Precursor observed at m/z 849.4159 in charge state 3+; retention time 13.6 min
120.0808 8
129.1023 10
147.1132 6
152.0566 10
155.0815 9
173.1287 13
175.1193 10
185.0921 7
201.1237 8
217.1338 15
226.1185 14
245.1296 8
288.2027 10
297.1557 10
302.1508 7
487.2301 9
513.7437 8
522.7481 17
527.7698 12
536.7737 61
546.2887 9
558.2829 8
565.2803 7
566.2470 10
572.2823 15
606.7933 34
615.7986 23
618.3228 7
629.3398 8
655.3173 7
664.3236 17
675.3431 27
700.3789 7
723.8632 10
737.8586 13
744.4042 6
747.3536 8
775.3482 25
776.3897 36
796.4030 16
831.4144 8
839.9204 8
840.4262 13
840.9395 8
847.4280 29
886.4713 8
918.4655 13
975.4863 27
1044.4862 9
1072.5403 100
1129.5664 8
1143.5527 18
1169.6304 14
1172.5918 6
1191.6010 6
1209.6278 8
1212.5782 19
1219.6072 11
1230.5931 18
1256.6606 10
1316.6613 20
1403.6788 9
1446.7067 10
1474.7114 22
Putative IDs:
  [Carbamidomethyl]-VETHNHPTAVSPFPGAATGSGGEIR (confidence 30%)
  VETHNH[Carbamidomethyl]PTAVSPFPGAATGSGGEIR (confidence 15%)
  VETH[Carbamidomethyl]NHPTAVSPFPGAATGSGGEIR (confidence 15%)
  VE[Carbamidomethyl]THNHPTAVSPFPGAATGSGGEIR (confidence 15%)
  another sequence or form (confidence 25%)
Measured neutral mass: 2545.226 Da
Interpreted peaks (top candidate):
* 175.12 = y1+
* 288.20 = y2+
* 618.32 = y6+
* 675.34 = y7+
* 776.39 = y8+
* 847.43 = y9+
* 918.47 = y10+
* 975.49 = y11+
* 1072.54 = y12+
* 536.77 = y12++
* 1219.61 = y13+
* 1316.66 = y14+
* 775.35 = b6+
* 487.23 = b8++
* 1044.49 = b9+
* 522.75 = b9++
* 1143.55 = b10+
* 572.28 = b10++
* 1230.59 = b11+
* 615.80 = b11++
* 664.32 = b12++
* 1474.71 = b13+
* 737.86 = b13++
* 527.77 = y12-H2O++
* 513.74 = b9-H2O++
* 1212.58 = b11-H2O+
* 606.79 = b11-H2O++
* 655.32 = b12-H2O++
* 129.10 = a1+
* 747.35 = a6+
* 1446.71 = a13+
* 155.08 = internal PG
* 185.09 = internal SP
* 217.13 = internal PF-CO
* 226.12 = internal PGA
* 245.13 = internal PF
* 297.16 = internal PGAA
* 302.15 = internal FPG
* 120.08 = immonium F

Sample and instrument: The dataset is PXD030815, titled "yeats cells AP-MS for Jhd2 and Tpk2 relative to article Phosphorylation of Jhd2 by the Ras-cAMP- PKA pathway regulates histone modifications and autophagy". Source species: Saccharomyces cerevisiae. The sample: material: affinity-purified protein complexes from cell lysate; medium: YPD rich medium; time: grown to OD600 1.0; extract: anti-FLAG or IgG bead affinity purification, on-bead trypsin digest. The proteins were cleaved with trypsin. Instrument and fragmentation method: Q Exactive HF, HCD.